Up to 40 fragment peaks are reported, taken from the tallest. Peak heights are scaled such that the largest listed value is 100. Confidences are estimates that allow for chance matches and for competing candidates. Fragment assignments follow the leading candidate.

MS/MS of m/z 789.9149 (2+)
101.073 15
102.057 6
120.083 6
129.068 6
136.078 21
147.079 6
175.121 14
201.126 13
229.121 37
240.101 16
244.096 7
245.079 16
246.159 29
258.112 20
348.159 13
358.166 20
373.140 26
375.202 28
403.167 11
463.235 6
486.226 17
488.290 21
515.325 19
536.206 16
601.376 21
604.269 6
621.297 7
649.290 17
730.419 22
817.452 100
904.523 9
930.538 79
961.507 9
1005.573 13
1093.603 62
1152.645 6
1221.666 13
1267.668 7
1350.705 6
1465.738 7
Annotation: Q immonium = 101.073, E immonium = 102.057, Y immonium = 136.078, y1 = 175.121, a2 = 201.126, b2 = 229.121, int. EQ-18 = 240.101, int. DE = 245.079, y2 = 246.159, int. EQ = 258.112, b3 = 358.166, int. DEQ = 373.140, y3 = 375.202, b4 = 486.226, y4 = 488.290, int. DEQY = 536.206, y5 = 601.376, a5 = 621.297, b5 = 649.290, y6 = 730.419, y7 = 817.452, y8 = 930.538, y9 = 1093.603, y10 = 1221.666, y11 = 1350.705, y12 = 1465.738
Possible identities:
1. IDEQYLSEIIEAR, probability 0.99
PTMs: none; Chemical formula: C69H111N17O25; Calculated monoisotopic mass: 1577.7937 Da

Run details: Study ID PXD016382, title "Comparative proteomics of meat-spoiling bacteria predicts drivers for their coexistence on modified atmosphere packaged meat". Experimental condition: material: bacterial cells; medium: meat simulation medium; time: exponential growth phase. enzyme=trypsin. Fragment spectra were generated by HCD and measured on Q Exactive HF-X.